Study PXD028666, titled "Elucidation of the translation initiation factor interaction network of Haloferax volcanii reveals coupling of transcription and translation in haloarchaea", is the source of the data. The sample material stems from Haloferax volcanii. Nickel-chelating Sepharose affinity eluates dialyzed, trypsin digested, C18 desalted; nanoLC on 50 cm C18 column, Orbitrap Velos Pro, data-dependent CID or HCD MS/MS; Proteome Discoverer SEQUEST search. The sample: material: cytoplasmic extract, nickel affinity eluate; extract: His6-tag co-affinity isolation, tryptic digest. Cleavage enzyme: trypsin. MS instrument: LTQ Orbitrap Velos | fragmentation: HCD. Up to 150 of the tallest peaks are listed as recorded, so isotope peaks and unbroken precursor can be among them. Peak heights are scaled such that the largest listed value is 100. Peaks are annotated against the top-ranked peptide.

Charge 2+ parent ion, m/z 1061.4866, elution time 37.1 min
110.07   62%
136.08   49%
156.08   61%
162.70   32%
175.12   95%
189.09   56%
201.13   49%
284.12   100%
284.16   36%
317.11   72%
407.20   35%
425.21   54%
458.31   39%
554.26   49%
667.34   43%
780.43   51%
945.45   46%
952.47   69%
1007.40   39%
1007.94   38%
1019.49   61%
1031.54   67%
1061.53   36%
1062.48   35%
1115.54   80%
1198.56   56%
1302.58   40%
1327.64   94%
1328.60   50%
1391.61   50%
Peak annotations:
175.12: y1
425.21: y3
554.26: y4
667.34: y5
952.47: y8
1115.54: y9
1391.61: y11
189.09: b2
284.16: b3-H2O
201.13: internal SL
317.11: internal SND
136.08: immonium Y
ID: TSLSNDLEM[Oxidation]YGDIIESYR
Posterior probability: 99%
PTMs: oxidation on M9
Bond coverage: 8 of 17
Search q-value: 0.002
Order taken from the database: T1-S2, L3-L7, E8-M9, G11-I13, S16-Y17